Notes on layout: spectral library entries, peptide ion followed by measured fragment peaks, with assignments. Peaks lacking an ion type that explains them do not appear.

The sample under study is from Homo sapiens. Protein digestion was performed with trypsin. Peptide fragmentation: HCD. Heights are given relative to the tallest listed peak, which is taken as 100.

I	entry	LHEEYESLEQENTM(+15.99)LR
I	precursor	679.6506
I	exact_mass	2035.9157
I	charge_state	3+
m/e | intensity | annotation
---: | ---: | ---:
110.07 | 6 | immonium H
136.08 | 21 | immonium Y
173.13 | 17 | SL-CO internal
175.12 | 25 | y1
201.12 | 17 | SL internal
215.14 | 8 | LE-CO internal
240.10 | 35 | EQ-H2O internal
243.14 | 20 | LE internal
251.15 | 35 | b2
258.11 | 20 | EQ internal
288.20 | 27 | y2
293.11 | 6 | EY internal
317.16 | 6 | y5-NH3 2+
371.24 | 6 | y3-CH4SO
380.19 | 23 | b3
435.24 | 21 | y3
435.69 | 6 | b7-H2O 2+
445.21 | 26 | y7-H2O 2+
472.29 | 7 | y4-CH4SO
492.23 | 8 | b8-H2O 2+
501.23 | 14 | b8 2+
509.24 | 26 | b4
536.29 | 27 | y4
559.21 | 6 | HEEY internal
586.33 | 41 | y5-CH4SO
632.32 | 7 | y5-H2O
633.31 | 7 | y5-NH3
644.31 | 14 | a5
650.33 | 73 | y5
672.30 | 28 | b5
715.38 | 50 | y6-CH4SO
761.36 | 6 | y6-H2O
762.36 | 7 | y6-NH3
779.37 | 76 | y6
801.35 | 51 | b6
843.44 | 42 | y7-CH4SO
870.37 | 100 | b7-H2O
888.38 | 86 | b7
890.41 | 33 | y7-NH3
907.44 | 63 | y7
972.48 | 16 | y8-CH4SO
973.47 | 18 | a8
983.46 | 37 | b8-H2O
1001.46 | 56 | b8
1018.46 | 13 | y8-H2O
1019.47 | 14 | y8-NH3
1130.51 | 22 | b9
1258.57 | 8 | b10
//
Confidence: confident, 99%

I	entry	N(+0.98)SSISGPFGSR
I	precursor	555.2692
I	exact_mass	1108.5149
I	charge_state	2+
m/e | intensity | annotation
---: | ---: | ---:
120.08 | 12 | immonium F
173.13 | 10 | SI-CO internal
175.07 | 8 | a2
185.06 | 2 | b2-H2O
201.13 | 7 | SI internal
203.07 | 9 | b2
272.09 | 34 | b3-H2O
290.10 | 11 | b3
319.17 | 9 | y3
375.19 | 2 | a4
385.18 | 20 | b4-H2O
403.19 | 5 | b4
410.72 | 2 | y8 2+
445.23 | 14 | y9-H2O 2+
472.21 | 2 | b5-H2O
490.22 | 5 | b5
546.27 | 2 | precursor-H2O 2+
563.30 | 13 | y5
620.32 | 35 | y6
707.35 | 100 | y7
820.44 | 12 | y8
907.47 | 7 | y9
//
Confidence: confident, 99%

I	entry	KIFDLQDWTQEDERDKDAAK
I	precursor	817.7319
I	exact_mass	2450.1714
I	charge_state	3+
m/e | intensity | annotation
---: | ---: | ---:
101.11 | 5 | a1
120.08 | 8 | immonium F
129.10 | 100 | y1-H2O
130.09 | 9 | y1-NH3
147.11 | 16 | y1
159.09 | 5 | immonium W
214.19 | 4 | a2
218.15 | 8 | y2
224.18 | 5 | b2-H2O
225.16 | 4 | b2-NH3
242.19 | 9 | b2
244.09 | 3 | QD internal
260.14 | 4 | WT-CO internal
263.10 | 4 | FD internal
288.13 | 6 | WT internal
289.19 | 19 | y3
357.18 | 4 | DLQ internal
376.19 | 11 | IFD internal
389.26 | 4 | b3
404.21 | 6 | y4
466.74 | 9 | y8 2+
504.28 | 9 | b4
532.31 | 7 | y5
617.37 | 3 | b5
644.30 | 4 | y11-NH3 2+
703.33 | 3 | y12 2+
796.37 | 16 | y13 2+
811.73 | 5 | precursor-H2O 3+
812.06 | 15 | precursor-NH3 3+
853.88 | 11 | y14 2+
860.45 | 9 | b7
908.91 | 3 | y15-H2O 2+
909.41 | 7 | y15-NH3 2+
917.92 | 11 | y15 2+
932.48 | 7 | y8
974.46 | 19 | y16 2+
1023.46 | 5 | y17-NH3 2+
1031.97 | 16 | y17 2+
1047.52 | 4 | y9
1073.49 | 3 | b17-NH3 2+
1082.00 | 6 | b17 2+
1096.51 | 11 | y18-H2O 2+
1105.50 | 52 | y18 2+
1117.53 | 3 | b18 2+
1153.04 | 5 | b19 2+
1162.05 | 17 | y19 2+
1405.66 | 4 | y12
//
Confidence: confident, 99%